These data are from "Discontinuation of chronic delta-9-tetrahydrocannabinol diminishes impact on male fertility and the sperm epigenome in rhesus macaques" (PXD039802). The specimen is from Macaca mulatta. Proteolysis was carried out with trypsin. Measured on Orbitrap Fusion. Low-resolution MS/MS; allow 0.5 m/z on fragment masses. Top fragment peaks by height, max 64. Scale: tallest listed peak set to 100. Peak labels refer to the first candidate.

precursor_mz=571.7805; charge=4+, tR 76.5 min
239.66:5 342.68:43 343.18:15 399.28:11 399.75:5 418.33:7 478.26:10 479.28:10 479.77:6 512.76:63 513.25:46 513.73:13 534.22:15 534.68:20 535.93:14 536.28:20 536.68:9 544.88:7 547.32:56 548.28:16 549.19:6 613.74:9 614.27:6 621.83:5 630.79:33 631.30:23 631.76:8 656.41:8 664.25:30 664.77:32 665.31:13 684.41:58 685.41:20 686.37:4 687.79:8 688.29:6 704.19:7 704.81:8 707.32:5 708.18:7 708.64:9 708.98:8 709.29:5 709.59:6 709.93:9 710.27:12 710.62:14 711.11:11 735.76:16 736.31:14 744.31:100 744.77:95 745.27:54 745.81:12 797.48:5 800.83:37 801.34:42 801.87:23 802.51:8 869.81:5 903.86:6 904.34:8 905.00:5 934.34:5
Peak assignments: y3+ +RFR (478.26), y3++ (239.66), y7++ (512.76), y9++ +SD (613.74), y10++ +T (664.77), y11++ +C[+57.0215] (744.31), y12++ +I (801.34), b1+ +[+304.2071]-I (418.33), b2+ +E (547.32), b3+ +H (684.41), b4+ +I (797.48), b4++ (399.28), b5++ +C[+57.0215] (479.28), b8++ +TSD (630.79), b9++ +N (687.79), b12++ +WMD (904.34), y5-NH3+ (707.32), b8-H2O++ (621.83), a3+ (656.41), b2+ iso1 (548.28), b3+ iso1 (685.41)
Putative peptide: [+304.2071]-IEHIC[+57.0215]TSDNWMDRFR (very strong, 99%)
PTMs: a TMTpro tag on the N-terminus and carbamidomethylation on C5 | Elemental formula: C92[13C]7H151N27[15N]2O29S2 | Calculated monoisotopic mass: 2283.0849 Da | Mass error: +3.5 ppm | Intensity explained: 43% | Bond coverage: 9 of 14 | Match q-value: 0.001